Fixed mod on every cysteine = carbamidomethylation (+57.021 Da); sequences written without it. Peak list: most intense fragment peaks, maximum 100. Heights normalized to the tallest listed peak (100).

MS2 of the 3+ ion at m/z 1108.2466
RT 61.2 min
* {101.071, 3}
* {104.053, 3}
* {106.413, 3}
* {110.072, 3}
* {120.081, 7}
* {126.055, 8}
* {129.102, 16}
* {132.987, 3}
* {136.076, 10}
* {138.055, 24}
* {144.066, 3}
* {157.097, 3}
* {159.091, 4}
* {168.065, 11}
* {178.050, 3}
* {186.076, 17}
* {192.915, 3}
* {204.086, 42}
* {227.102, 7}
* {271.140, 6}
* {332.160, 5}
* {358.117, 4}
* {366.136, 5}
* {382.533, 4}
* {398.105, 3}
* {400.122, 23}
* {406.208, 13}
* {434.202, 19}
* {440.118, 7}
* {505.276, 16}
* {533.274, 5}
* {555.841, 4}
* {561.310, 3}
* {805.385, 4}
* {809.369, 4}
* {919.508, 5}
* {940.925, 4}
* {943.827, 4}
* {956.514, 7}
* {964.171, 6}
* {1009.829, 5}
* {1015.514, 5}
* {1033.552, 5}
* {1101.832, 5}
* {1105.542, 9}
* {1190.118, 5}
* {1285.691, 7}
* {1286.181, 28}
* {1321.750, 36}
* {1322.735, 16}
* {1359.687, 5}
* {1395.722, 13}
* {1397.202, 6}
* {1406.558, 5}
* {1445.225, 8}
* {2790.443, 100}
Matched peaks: 101.071 immonium Q; 136.076 immonium Y; 271.140 b4+; 406.208 a5+; 434.202 b5+; 505.276 a6+; 533.274 b6+; 555.841 y9++; 919.508 y16++; 1033.552 y18++; 1285.691 y23++; 1321.750 y11+; 1395.722 y25++; 1397.202 b27++; 1445.225 b28-NH3++; 2790.443 y25+
Assignment: GGVGYVGYGGYNIEVQSTSIPNPKLEILQNR
Reliability: 0.90
Calculated monoisotopic mass: 3321.6994 Da; Share of listed intensity explained: 44%; Bond coverage: 9 of 30; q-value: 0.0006; Precursor neutral mass: 3321.718 Da

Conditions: The sample was taken from Mus musculus. Peptides were produced with trypsin as the protease. Measurements were performed with Q Exactive as the instrument.